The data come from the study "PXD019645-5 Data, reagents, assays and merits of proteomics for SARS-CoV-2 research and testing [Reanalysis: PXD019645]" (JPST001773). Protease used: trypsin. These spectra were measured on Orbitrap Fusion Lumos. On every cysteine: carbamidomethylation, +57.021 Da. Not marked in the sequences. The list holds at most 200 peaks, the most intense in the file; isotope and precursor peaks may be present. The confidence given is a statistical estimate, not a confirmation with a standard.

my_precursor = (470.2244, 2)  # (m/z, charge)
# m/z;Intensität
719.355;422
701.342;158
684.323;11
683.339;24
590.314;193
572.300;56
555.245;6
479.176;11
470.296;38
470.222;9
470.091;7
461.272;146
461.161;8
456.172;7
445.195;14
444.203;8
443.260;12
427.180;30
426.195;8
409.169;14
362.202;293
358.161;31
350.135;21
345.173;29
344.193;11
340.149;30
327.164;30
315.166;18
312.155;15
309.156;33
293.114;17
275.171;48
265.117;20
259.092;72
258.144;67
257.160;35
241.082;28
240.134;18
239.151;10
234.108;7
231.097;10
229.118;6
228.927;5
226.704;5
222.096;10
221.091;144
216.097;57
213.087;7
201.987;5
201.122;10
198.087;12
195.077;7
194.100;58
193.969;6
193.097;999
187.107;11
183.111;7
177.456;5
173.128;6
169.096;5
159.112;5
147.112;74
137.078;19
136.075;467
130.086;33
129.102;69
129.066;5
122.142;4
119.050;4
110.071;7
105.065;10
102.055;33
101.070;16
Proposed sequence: GYEEVSQK
Confidence: very strong
Mods: none; Molecular formula: C40H62N10O16; Intensity explained: 92%; Cleavages seen: 6 of 7; Order not shown by the fragments: G1-Y2
Peak assignments:
- 147.112: y1
- 275.171: y2
- 362.202: y3
- 461.272: y4
- 590.314: y5
- 719.355: y6
- 221.091: b2
- 350.135: b3
- 479.176: b4
- 129.102: y1-H2O
- 130.086: y1-NH3
- 257.160: y2-H2O
- 258.144: y2-NH3
- 344.193: y3-H2O
- 345.173: y3-NH3
- 443.260: y4-H2O
- 572.300: y5-H2O
- 701.342: y6-H2O
- 461.161: b4-H2O
- 193.097: a2
- 470.222: precursor++
- 159.112: internal-VS-CO
- 169.096: internal-VS-H2O
- 187.107: internal-VS
- 198.087: internal-SQ-H2O
- 201.122: internal-EV-CO
- 216.097: internal-SQ
- 229.118: internal-EV
- 231.097: internal-EE-CO
- 241.082: internal-EE-H2O
- 259.092: internal-EE
- 265.117: internal-YE-CO
- 293.114: internal-YE
- 315.166: internal-VSQ
- 340.149: internal-EEV-H2O
- 358.161: internal-EEV
- 445.195: internal-EEVS
- 101.070: immonium Q
- 102.055: immonium E
- 136.075: immonium Y
- 137.078: immonium Y isotope
- 194.100: a2 isotope
- 222.096: b2 isotope